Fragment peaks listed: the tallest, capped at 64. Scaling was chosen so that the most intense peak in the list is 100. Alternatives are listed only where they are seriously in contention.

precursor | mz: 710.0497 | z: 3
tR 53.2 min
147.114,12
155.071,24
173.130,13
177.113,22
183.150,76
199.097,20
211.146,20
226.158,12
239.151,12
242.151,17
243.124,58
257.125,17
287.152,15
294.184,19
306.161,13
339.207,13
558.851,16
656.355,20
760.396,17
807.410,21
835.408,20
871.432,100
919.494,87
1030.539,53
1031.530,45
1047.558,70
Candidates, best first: {"LPISMNSQPIQIQQQQFK": 0.90}
Modified residues: none; Chemical formula: C94H154N26O28S; Monoisotopic mass: 2127.1147 Da; Mass error: +5.9 ppm; From protein: Probable serine/threonine-protein kinase PLK (PLK, Q86HN7); Protein positions: 10-27; Protein's organism: Dictyostelium discoideum; Measured neutral mass: 2127.127 Da; Order not shown by the fragments: L1-P2, I3-N6, S7-Q8, P9-I10, I12-Q16
Fragment matches: 147.114 = y1 | 294.184 = y2 | 919.494 = y7 | 1047.558 = y8 | 211.146 = b2 | 656.355 = b6 | 871.432 = b8 | 1030.539 = y8-NH3 | 183.150 = a2 | 242.151 = int(IQ) | 257.125 = int(QQ) | 339.207 = int(QPI)

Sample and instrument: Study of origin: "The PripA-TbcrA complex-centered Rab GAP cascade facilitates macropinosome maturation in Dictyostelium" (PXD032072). Origin (species): Dictyostelium discoideum. Protease for the digest: trypsin. MS2 spectra: HCD, acquired on Q Exactive.